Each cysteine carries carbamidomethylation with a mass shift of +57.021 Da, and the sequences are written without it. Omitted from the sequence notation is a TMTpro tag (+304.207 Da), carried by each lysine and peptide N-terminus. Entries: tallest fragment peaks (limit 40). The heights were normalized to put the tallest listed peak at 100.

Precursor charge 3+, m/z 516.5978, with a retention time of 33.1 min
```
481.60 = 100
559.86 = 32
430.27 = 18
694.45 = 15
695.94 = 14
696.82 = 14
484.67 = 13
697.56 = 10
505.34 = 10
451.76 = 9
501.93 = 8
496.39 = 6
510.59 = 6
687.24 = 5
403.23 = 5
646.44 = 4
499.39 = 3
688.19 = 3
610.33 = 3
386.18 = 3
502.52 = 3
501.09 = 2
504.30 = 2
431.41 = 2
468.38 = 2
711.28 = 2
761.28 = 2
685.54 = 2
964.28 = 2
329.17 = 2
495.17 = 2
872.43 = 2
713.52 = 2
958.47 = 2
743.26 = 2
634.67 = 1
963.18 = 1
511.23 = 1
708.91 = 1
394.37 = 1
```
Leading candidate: YYRDTDTPGR, 99%
Molecular formula: C61[13C]7H103N17[15N]2O22; Calculated monoisotopic mass: 1546.7701 Da; Precursor mass error: +1.0 ppm; Matched intensity: 23%; From protein: Peripherin-2 (Prph2, P15499); Taxon: Mus musculus; Observed mass: 1546.772 Da; Order not shown by the fragments: Y2-D4, P8-R10
Peak identities: 430.27 -> y4, 646.44 -> y6, 468.38 -> b1, 451.76 -> b4²⁺, 502.52 -> b5²⁺, 559.86 -> b6²⁺, 610.33 -> b7²⁺, 431.41 -> y4 13C

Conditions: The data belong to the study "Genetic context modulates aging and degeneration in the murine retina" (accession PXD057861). The sample comes from Mus musculus. Recorded for this sample: material: retina; mixed conditions: nine mouse strains at 4, 12 and 18 months, both sexes, plus pooled carrier channel. The proteins were cleaved with trypsin. Instrument: Orbitrap Eclipse; fragmentation: CID. Low-resolution MS/MS; allow 0.5 m/z on fragment masses.